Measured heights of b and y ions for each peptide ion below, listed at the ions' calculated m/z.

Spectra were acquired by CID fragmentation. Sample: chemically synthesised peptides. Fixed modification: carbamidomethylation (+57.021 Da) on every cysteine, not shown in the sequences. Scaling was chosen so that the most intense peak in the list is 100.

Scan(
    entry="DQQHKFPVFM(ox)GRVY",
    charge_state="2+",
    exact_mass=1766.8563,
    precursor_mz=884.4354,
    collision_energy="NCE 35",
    x=np.array([281.150, 372.151, 437.251, 441.217, 444.226, 494.272, 509.210, 564.285, 566.286, 630.334, 637.305, 641.308, 666.314, 698.863, 744.364, 762.893, 784.374, 788.376, 793.898, 826.922, 887.444, 980.495, 984.497, 1127.563, 1131.566, 1259.661, 1274.599, 1331.620, 1396.719, 1487.721, 1524.778, 1586.790]),
    y=np.array([1, 4, 1, 1, 1, 8, 20, 1, 2, 4, 48, 7, 4, 29, 20, 12, 49, 18, 52, 68, 1, 11, 100, 6, 82, 24, 4, 1, 9, 1, 1, 1]),
    ion=["y2", "b3", "y3", "b7++", "y7++", "y4", "b4", "b9++", "y9++", "y10++", "b5", "y5", "b11++", "y11++", "b12++", "y12++", "b6", "y6", "b13++", "y13++", "y7", "b8", "y8", "b9", "y9", "y10", "b10", "b11", "y11", "b12", "y12", "b13"]
)

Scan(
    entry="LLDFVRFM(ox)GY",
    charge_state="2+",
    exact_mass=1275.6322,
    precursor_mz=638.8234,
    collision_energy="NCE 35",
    x=np.array([182.081, 227.175, 239.103, 342.202, 345.157, 372.724, 386.138, 446.258, 468.226, 489.271, 519.776, 525.739, 533.206, 548.286, 582.281, 588.339, 689.308, 744.440, 788.376, 891.509, 935.444, 1038.544, 1050.471, 1095.566, 1163.555]),
    y=np.array([1, 20, 14, 27, 1, 1, 10, 2, 1, 11, 32, 12, 20, 23, 8, 22, 74, 31, 44, 16, 32, 31, 100, 4, 4]),
    ion=["y1", "b2", "y2", "b3", "y5++", "b6++", "y3", "b7++", "y7++", "b4", "b8++", "y8++", "y4", "b9++", "y9++", "b5", "y5", "b6", "y6", "b7", "y7", "b8", "y8", "b9", "y9"]
)

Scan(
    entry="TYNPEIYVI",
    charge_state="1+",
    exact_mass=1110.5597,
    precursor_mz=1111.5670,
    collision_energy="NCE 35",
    x=np.array([379.161, 394.234, 476.214, 507.318, 605.257, 636.360, 718.341, 733.413, 847.456, 881.404, 980.472, 1010.519]),
    y=np.array([1, 1, 1, 1, 5, 1, 37, 23, 10, 33, 100, 1]),
    ion=["b3", "y3", "b4", "y4", "b5", "y5", "b6", "y6", "y7", "b7", "b8", "y8"]
)